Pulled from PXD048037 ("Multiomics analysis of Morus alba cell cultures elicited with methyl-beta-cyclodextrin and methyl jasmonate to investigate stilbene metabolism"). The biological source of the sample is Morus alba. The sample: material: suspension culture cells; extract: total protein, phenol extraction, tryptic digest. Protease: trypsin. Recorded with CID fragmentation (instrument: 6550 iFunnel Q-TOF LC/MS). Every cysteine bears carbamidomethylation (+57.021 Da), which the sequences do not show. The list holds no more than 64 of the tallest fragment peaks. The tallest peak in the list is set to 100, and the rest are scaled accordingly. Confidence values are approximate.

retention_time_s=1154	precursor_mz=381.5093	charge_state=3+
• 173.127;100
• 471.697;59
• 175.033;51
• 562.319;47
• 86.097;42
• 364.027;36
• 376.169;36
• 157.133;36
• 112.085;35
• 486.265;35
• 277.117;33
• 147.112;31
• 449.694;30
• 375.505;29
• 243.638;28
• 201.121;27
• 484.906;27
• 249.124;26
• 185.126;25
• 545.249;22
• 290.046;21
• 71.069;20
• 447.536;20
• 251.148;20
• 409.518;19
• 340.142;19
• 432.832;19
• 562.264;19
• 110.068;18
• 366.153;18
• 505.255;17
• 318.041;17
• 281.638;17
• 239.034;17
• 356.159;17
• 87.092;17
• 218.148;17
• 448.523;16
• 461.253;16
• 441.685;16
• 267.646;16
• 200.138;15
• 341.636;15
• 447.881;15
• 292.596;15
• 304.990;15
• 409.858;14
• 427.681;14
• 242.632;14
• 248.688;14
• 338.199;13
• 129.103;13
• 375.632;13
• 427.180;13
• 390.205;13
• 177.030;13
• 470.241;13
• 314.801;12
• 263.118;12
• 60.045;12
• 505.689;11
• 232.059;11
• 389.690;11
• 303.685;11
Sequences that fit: not identified